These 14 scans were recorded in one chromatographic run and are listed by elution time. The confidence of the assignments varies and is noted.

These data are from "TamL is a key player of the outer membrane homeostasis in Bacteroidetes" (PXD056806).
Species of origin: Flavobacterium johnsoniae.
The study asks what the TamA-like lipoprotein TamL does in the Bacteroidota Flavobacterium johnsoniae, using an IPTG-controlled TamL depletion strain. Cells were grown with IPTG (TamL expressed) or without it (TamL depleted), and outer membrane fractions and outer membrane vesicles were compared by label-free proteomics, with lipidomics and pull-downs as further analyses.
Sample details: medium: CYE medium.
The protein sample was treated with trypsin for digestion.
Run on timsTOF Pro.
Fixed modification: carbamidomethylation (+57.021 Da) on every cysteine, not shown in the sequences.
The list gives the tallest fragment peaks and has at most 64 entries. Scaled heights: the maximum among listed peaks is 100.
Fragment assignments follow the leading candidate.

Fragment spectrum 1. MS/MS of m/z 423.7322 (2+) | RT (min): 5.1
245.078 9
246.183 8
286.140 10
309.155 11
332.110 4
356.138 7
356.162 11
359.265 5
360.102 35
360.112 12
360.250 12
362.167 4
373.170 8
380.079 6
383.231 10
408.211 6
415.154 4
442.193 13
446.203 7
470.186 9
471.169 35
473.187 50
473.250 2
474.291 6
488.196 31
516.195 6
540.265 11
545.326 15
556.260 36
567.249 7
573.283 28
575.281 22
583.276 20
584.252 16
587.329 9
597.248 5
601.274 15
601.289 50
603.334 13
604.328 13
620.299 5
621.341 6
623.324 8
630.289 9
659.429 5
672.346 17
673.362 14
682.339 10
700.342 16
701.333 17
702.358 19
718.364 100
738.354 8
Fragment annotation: int DE 245.078; y(2) 246.183; b(3)-NH3 356.138; y(3) 359.265; int DED 360.102; b(3) 373.170; b(4)-H2O 470.186; b(4)-NH3 471.169; int DEDL 473.187; y(4) 474.291; b(4) 488.196; a(5) 573.283; b(5)-H2O 583.276; b(5)-NH3 584.252; b(5) 601.289; y(5) 603.334; b(6)-H2O 682.339; b(6) 700.342; y(6)-NH3 701.333; y(6) 718.364
Best hit: KDEDLVK
P(correct): 99%

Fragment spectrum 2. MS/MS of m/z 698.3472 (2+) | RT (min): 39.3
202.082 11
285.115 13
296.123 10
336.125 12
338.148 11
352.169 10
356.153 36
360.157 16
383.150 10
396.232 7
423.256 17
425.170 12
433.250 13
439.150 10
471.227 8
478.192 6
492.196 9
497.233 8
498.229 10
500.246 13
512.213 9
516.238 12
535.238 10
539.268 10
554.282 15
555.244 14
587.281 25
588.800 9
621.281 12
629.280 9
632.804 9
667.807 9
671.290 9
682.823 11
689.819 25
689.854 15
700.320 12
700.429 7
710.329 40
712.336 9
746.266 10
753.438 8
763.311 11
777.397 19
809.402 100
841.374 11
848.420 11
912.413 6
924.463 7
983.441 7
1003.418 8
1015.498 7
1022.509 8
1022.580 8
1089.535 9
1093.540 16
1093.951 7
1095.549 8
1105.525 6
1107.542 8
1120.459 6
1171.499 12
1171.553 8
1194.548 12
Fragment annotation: b(2) 202.082; b(3)-H2O 285.115; b(4)-H2O 356.153; y(3) 423.256; b(6) 587.281; y(11)-H2O^2+ 588.800; y(12)-NH3^2+ 632.804; precursor-NH3^2+ 689.819; y(6) 710.329; y(7) 809.402; b(9)-NH3 841.374; y(9) 1022.509; y(10) 1093.540
Best hit: NSTANVVDGDYIK
P(correct): 90%

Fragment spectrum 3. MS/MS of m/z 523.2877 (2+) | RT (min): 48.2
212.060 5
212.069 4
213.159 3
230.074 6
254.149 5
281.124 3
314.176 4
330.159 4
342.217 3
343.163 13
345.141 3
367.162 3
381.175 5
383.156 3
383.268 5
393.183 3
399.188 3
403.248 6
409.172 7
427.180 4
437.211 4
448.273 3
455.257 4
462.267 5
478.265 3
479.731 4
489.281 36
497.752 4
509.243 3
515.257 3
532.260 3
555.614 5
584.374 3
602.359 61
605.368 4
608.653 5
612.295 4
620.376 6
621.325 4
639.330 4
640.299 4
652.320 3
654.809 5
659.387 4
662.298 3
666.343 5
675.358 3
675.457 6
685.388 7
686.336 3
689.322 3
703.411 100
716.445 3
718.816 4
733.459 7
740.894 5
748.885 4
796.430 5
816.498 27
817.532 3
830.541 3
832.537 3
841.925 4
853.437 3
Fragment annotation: b(2)-H2O 212.069; b(2) 230.074; b(3) 343.163; b(4)-NH3 427.180; y(4) 489.281; y(5) 602.359; y(6)-H2O 685.388; y(6) 703.411; y(7) 816.498; b(8)-H2O 853.437
Best hit: DNLTLSNLR
P(correct): 99%

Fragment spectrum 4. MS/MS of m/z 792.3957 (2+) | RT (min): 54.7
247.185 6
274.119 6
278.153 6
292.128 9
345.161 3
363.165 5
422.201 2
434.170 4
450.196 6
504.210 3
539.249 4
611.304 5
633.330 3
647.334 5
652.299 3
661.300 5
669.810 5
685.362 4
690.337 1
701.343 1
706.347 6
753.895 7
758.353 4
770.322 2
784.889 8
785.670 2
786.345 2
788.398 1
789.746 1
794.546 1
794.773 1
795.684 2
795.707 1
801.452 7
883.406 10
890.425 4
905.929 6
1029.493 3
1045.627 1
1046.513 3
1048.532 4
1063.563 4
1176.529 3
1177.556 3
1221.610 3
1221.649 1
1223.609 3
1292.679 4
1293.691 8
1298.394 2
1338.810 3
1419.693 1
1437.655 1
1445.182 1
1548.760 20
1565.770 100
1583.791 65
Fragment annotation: b(2)-H2O 274.119; b(2) 292.128; b(3)-H2O 345.161; b(3) 363.165; a(4) 422.201; b(4) 450.196; b(5)-NH3 504.210; b(11)-NH3^2+ 661.300; b(11)^2+ 669.810; y(5) 685.362; a(7) 758.353; b(7) 786.345; b(9)-NH3 1029.493; b(9) 1046.513; y(8) 1063.563; y(10) 1221.610; y(11) 1292.679; b(12)-H2O 1419.693; b(12) 1437.655; precursor 1583.791
Best hit: QYASAQHIFEYVK
P(correct): 99%

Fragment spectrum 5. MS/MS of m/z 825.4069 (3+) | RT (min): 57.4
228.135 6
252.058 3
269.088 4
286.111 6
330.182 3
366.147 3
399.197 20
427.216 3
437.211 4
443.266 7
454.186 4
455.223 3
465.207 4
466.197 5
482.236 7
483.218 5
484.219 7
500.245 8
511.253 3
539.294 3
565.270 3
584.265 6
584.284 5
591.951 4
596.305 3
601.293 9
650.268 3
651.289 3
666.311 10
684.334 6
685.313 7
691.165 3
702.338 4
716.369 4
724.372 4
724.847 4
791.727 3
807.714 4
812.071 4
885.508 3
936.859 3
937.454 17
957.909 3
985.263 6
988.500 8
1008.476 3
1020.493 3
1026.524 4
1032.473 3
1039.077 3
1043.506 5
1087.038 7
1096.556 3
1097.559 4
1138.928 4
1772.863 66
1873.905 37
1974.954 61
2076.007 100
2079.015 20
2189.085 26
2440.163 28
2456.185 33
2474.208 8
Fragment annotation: int NL 228.135; b(3)-NH3 269.088; b(3) 286.111; b(4) 399.197; y(4) 443.266; b(5)-H2O 482.236; b(5)-NH3 483.218; b(5) 500.245; b(6)-NH3 584.265; int PLNGVD 596.305; b(6) 601.293; b(7)-H2O 684.334; b(7)-NH3 685.313; b(7) 702.338; y(13)^2+ 724.847; y(17)^2+ 937.454; b(10) 1026.524; y(16) 1772.863; y(17) 1873.905; y(18) 1974.954; y(19) 2076.007; y(20) 2189.085
Best hit: NGNLTTTPLNGVDYHYVGDAQPK
P(correct): 90%

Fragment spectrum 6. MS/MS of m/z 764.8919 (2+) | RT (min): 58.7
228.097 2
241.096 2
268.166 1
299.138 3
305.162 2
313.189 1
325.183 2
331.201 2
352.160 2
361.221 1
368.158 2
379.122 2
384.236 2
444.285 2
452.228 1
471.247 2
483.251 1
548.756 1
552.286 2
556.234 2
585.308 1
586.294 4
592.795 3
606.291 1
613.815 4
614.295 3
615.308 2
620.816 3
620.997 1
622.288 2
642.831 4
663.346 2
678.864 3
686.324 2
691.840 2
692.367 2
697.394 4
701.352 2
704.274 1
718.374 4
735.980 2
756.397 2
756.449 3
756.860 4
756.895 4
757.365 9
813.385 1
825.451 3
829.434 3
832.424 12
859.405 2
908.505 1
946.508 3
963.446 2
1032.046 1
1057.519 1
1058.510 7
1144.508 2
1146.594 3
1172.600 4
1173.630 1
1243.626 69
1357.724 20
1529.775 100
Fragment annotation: b(3)-H2O 268.166; int PNS 299.138; y(3) 361.221; y(11)-NH3^2+ 613.815; y(12)^2+ 678.864; b(7) 697.394; y(6)-NH3 701.352; y(6) 718.374; precursor-NH3^2+ 756.397; y(7) 832.424; y(10) 1146.594; y(11) 1243.626
Best hit: ATLPNSINLDESVR
P(correct): 90%

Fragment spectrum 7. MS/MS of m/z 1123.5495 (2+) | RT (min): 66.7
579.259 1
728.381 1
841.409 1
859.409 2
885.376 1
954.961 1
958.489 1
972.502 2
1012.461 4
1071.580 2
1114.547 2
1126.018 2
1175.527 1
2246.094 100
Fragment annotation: y(6) 579.259; b(8)-H2O 841.409; b(8) 859.409; b(9) 972.502; y(11) 1012.461; b(10) 1071.580; precursor-H2O^2+ 1114.547; y(12) 1175.527; precursor 2246.094
Best hit: IMTLADDVIVYPAHGAGSACGK
P(correct): 60%

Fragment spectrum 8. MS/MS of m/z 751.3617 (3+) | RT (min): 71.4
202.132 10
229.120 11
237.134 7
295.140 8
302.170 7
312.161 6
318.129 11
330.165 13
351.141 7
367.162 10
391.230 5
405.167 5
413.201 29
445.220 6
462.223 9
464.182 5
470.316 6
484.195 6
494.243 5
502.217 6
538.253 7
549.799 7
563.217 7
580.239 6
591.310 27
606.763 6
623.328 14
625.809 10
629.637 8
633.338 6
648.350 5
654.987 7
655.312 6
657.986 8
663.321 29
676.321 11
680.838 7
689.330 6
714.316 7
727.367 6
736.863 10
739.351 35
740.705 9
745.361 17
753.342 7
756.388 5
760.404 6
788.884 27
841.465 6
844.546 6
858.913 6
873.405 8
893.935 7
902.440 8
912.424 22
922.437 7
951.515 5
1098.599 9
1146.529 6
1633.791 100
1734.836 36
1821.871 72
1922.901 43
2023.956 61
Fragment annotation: b(2) 229.120; int VH 237.134; a(3) 302.170; b(3)-H2O 312.161; b(3) 330.165; y(3) 391.230; b(4)-H2O 413.201; y(10)^2+ 549.799; y(5) 591.310; y(11)^2+ 623.328; b(7) 676.321; y(12)^2+ 680.838; y(13)-NH3^2+ 736.863; y(13)^2+ 745.361; y(14)^2+ 788.884; y(7) 841.465; y(16)-H2O^2+ 858.913; y(17)-H2O^2+ 902.440; b(18)-H2O^2+ 922.437; y(10) 1098.599; y(15) 1633.791; y(16) 1734.836; y(17) 1821.871; y(18) 1922.901; y(19) 2023.956
Best hit: DLTTSTGSEDFASVHLAEFPK
P(correct): 99%

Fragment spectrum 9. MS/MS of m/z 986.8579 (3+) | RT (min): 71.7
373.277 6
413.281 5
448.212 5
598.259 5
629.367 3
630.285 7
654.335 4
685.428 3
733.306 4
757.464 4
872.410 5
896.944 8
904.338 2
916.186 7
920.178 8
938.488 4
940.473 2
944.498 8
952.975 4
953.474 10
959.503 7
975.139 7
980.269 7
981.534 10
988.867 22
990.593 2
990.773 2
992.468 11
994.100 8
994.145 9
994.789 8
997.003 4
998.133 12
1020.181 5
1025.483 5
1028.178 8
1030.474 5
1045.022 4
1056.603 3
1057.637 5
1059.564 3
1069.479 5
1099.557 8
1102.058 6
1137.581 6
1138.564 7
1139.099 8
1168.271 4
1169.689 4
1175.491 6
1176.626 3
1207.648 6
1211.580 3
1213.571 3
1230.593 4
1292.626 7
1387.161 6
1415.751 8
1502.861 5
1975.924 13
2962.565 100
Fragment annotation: y(3) 373.277; b(5) 630.285; y(6) 685.428; b(7) 872.410; y(10) 1056.603; b(9) 1099.557; b(19)^2+ 1102.058; b(20)^2+ 1137.581; y(11) 1169.689; b(10) 1213.571; y(14) 1502.861
Best hit: ERQESELINNKDYGLLSNVAPSQIIK
P(correct): 90%

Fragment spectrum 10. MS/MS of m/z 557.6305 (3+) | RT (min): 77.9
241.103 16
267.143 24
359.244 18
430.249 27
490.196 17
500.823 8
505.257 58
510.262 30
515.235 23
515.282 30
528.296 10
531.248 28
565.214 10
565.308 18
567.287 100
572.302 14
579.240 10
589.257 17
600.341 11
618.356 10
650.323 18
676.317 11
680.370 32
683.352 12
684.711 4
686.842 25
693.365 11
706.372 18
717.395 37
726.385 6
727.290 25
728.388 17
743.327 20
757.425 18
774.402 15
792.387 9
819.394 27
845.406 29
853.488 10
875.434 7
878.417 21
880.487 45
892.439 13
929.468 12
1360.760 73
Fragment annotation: y(4) 510.262; b(6) 531.248; y(5) 567.287; y(6) 680.370; b(9) 878.417; y(8) 880.487
Best hit: VGTTGDFISLLGTAYR
P(correct): 90%

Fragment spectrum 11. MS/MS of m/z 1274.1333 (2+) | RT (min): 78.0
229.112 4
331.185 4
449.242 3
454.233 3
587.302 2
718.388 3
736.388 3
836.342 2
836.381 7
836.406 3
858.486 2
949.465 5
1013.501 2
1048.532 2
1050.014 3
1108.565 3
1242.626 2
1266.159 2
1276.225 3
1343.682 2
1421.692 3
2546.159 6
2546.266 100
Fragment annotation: b(4) 449.242; b(7) 736.388; y(7) 836.381; y(8) 949.465; b(9) 1013.501; y(9) 1048.532; y(19)^2+ 1050.014; b(10)-H2O 1108.565; y(13) 1421.692
Best hit: TSIFSSINYINTTGVIPNSDFEK
P(correct): 90%

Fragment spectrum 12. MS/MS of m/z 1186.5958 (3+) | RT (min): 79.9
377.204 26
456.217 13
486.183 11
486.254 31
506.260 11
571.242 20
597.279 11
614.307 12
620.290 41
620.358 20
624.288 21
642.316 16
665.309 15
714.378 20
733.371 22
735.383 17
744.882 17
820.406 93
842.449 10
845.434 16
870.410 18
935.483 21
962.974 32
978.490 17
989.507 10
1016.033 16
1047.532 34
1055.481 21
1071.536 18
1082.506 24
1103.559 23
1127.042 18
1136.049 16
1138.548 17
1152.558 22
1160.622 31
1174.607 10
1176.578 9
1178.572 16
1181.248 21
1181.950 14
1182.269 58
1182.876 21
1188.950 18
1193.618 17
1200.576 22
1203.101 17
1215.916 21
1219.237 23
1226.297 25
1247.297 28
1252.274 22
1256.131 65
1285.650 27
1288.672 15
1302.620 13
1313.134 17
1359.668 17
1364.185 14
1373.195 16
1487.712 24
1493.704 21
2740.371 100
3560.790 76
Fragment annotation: y(3) 377.204; b(5) 486.254; y(5) 620.290; y(6) 733.371; y(13)^2+ 744.882; y(7) 820.406; y(9) 1047.532; y(10) 1160.622; y(23)^2+ 1285.650; y(11) 1288.672
Best hit: ATELAVQQFNAQNNNILAEAEQLNLSIDQTEK
P(correct): 90%

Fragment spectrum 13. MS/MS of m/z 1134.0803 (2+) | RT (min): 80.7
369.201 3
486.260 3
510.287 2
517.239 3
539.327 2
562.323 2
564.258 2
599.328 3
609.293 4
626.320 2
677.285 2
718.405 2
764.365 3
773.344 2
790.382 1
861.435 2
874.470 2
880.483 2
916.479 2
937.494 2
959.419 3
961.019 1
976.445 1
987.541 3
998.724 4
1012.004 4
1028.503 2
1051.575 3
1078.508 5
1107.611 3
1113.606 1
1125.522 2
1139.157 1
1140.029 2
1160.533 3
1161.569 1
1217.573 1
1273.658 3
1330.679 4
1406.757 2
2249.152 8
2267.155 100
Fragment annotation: y(4) 510.287; b(7) 677.285; b(8)-NH3 773.344; b(8) 790.382; y(8) 880.483; y(9) 937.494; b(10)-NH3 959.419; b(10) 976.445; y(11) 1107.611; b(13) 1217.573; b(14) 1330.679; y(14) 1406.757; precursor 2267.155
Best hit: FEAGTGNIADAIGLGAAIDYVTK
P(correct): 90%

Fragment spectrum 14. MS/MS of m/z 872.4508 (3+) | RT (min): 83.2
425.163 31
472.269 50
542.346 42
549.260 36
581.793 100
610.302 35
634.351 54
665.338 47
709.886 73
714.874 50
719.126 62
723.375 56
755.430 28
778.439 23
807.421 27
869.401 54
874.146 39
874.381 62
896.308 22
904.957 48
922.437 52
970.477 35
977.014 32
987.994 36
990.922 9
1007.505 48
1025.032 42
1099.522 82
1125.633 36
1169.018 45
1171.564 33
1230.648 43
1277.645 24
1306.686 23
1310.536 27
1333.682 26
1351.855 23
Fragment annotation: b(10)^2+ 581.793; b(13)-NH3^2+ 714.874; b(13)^2+ 723.375; b(7) 755.430; y(7) 807.421; b(16)^2+ 904.957; y(16)-NH3^2+ 922.437; y(8) 970.477; y(9) 1099.522
Best hit: NKNTAILYDELGLAEYEAIEAFK
P(correct): 90%